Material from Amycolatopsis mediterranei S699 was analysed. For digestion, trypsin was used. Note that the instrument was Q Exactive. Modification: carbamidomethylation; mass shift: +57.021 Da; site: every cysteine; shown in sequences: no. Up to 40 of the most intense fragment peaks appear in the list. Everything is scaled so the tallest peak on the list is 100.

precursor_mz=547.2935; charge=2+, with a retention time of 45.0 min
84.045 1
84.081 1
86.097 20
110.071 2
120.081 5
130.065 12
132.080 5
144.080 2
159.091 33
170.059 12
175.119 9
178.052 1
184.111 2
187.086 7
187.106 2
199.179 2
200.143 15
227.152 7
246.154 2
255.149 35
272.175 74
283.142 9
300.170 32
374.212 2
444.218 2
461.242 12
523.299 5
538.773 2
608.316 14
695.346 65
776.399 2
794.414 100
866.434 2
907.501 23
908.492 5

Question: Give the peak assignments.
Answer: {"imm. Q-NH3": 84.045, "imm. L/I": 86.097, "imm. F": 120.081, "imm. W": 159.091, "y1": 175.119, "internal VS": 187.106, "y2": 246.154, "a2": 272.175, "b2": 300.170, "y3": 374.212, "y4-NH3": 444.218, "y4": 461.242, "prec-NH3²⁺": 538.773, "y5": 608.316, "y6": 695.346, "y7-H2O": 776.399, "y7": 794.414, "y8": 907.501}

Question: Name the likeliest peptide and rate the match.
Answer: WLVSFSQAR
Reliability: 99%

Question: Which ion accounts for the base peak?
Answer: You are looking at y7 at m/z 794.414, which corresponds to the last 7 residues (VSFSQAR), charge 1+.

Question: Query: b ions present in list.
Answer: b2.